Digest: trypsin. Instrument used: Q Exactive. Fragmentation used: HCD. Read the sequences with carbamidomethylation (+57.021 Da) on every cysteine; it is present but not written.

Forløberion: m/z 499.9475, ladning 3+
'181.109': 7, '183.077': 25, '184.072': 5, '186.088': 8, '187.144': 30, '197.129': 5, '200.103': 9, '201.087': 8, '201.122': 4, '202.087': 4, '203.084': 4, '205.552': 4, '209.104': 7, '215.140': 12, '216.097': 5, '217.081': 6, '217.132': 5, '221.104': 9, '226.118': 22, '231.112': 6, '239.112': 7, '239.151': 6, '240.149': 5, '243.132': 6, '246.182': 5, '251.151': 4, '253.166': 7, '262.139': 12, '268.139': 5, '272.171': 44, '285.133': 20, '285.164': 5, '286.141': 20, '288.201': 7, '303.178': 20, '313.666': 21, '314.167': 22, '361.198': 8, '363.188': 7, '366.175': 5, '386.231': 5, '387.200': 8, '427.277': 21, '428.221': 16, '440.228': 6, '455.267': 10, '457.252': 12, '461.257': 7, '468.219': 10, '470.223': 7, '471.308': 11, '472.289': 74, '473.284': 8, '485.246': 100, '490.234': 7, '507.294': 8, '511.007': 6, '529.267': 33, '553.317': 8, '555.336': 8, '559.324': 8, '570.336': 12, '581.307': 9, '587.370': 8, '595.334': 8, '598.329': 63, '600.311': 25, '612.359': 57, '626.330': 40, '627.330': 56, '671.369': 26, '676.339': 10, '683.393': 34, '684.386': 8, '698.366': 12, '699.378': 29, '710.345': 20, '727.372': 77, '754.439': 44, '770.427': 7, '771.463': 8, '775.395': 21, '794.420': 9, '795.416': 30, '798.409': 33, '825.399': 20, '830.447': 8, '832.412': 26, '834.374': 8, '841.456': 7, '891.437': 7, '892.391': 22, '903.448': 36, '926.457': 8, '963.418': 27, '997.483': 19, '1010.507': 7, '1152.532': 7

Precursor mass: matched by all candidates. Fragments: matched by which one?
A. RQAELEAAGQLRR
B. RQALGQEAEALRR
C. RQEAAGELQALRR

Option A: RQAELEAAGQLRR.

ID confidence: confident, 99%
Ion assignments: 200.103 int(AAG) | 268.139 b2-NH3+ | 285.164 b2+ | 386.231 y7++ | 427.277 y3-NH3+ | 457.252 a4+ | 468.219 b4-NH3+ | 485.246 b4+ | 507.294 y9++ | 555.336 y4-NH3+ | 570.336 a5+ | 581.307 b5-NH3+ | 598.329 b5+ | 612.359 y5-NH3+ | 671.369 y12++ | 683.393 y6-NH3+ | 699.378 a6+ | 710.345 b6-NH3+ | 727.372 b6+ | 754.439 y7-NH3+ | 771.463 y7+ | 798.409 b7+ | 926.457 b9+